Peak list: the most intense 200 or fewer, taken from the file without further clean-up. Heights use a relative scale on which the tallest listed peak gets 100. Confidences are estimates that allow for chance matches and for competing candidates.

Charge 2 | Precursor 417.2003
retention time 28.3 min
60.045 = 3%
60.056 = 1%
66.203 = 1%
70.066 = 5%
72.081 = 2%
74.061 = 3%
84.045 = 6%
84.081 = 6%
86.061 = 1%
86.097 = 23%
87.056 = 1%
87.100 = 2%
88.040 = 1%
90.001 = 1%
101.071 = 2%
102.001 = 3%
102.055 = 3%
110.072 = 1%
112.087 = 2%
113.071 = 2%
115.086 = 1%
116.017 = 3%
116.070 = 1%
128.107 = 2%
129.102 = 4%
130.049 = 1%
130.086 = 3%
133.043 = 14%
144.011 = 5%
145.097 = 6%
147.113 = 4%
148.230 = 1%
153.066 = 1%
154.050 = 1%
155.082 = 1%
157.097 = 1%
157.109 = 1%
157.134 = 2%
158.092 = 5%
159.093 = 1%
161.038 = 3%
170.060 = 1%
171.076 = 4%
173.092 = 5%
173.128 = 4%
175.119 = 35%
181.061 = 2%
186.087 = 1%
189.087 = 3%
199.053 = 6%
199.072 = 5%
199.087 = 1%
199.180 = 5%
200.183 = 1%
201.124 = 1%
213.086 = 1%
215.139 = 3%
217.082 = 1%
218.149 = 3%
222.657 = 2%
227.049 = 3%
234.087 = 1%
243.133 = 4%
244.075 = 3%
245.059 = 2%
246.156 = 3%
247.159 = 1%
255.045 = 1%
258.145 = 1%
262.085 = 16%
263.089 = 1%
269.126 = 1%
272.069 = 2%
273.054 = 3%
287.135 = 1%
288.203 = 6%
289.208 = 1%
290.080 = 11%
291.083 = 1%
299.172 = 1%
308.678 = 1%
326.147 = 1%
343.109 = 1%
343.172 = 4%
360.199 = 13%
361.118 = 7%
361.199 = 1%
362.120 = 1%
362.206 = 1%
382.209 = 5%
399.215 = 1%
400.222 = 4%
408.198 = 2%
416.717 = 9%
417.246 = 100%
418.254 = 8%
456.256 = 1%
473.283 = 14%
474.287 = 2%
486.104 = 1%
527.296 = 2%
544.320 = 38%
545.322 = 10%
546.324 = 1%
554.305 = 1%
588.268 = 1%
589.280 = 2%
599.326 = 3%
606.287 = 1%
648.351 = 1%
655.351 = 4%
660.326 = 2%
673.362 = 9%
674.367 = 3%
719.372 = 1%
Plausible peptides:
1. C(cam)EAINAR - high, 99%
Modified residues: carbamidomethylation on C1
Molecular formula: C32H56N12O12S
Monoisotopic mass: 832.3861 Da
Bonds covered: 6 of 6
Precursor neutral mass: 832.386 Da
Labelled peaks: 84.045 = immonium E-H2O, 86.097 = immonium L/I, 87.056 = immonium N, 87.100 = immonium L/I M+1, 102.055 = immonium E, 112.087 = immonium R-NH3, 133.043 = a1+, 157.109 = y1-H2O+, 158.092 = y1-NH3+, 159.093 = y1-NH3+ M+1, 175.119 = y1+, 186.087 = int NA, 246.156 = y2+, 247.159 = y2+ M+1, 262.085 = a2+, 263.089 = a2+ M+1, 272.069 = b2-H2O+, 290.080 = b2+, 291.083 = b2+ M+1, 299.172 = int AIN, 343.109 = b3-H2O+, 343.172 = y3-NH3+, 360.199 = y3+, 361.118 = b3+, 361.199 = y3+ M+1, 362.120 = b3+ M+1, 408.198 = precursor-H2O++, 456.256 = y4-NH3+, 473.283 = y4+, 474.287 = y4+ M+1, 527.296 = y5-NH3+, 544.320 = y5+, 545.322 = y5+ M+1, 546.324 = y5+ M+2, 655.351 = y6-H2O+, 673.362 = y6+, 674.367 = y6+ M+1

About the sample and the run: The sample comes from Mus musculus. Sample conditions: material: whole brain lysate immunoprecipitate; treatment: anti-Gαo IP, GTPγS; dose: 100 µM nucleotide; extract: gel plug in-gel tryptic digest. The digest was prepared with trypsin. The mass spectrometer used for acquisition was Q Exactive Plus.